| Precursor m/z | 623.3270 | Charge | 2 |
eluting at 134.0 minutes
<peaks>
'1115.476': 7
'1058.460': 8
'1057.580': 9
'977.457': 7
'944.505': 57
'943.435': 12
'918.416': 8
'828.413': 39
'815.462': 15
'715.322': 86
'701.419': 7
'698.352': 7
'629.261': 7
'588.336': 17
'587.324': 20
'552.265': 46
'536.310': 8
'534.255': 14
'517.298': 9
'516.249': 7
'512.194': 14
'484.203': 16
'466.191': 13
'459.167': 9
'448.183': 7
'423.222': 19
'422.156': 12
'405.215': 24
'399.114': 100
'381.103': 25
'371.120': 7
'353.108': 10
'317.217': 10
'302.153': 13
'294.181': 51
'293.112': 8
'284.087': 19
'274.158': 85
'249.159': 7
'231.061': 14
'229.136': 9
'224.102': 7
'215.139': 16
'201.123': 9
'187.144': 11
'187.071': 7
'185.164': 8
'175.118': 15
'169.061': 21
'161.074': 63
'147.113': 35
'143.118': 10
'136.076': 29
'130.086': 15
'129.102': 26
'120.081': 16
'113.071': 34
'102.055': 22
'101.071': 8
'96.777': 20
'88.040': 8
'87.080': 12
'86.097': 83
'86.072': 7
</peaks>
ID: [Carbamidomethyl]-MIENLAAEGLK
Confidence: likely
Could also be: M[Carbamidomethyl]IENLAAEGLK (long shot)
Neutral mass: 1244.639 Da
Interpreted peaks under the best match: {"86.10": "imm. L/I", "102.06": "imm. E", "129.10": "y1-H2O", "130.09": "y1-NH3", "147.11": "y1", "161.07": "a1", "274.16": "a2", "302.15": "b2", "317.22": "y3", "517.30": "y5", "588.34": "y6", "701.42": "y7", "815.46": "y8", "944.51": "y9", "1057.58": "y10"}

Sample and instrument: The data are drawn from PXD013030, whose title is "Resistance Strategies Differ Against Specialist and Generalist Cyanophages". The digesting enzyme was trypsin. Fragment spectra were generated by HCD and measured on Q Exactive.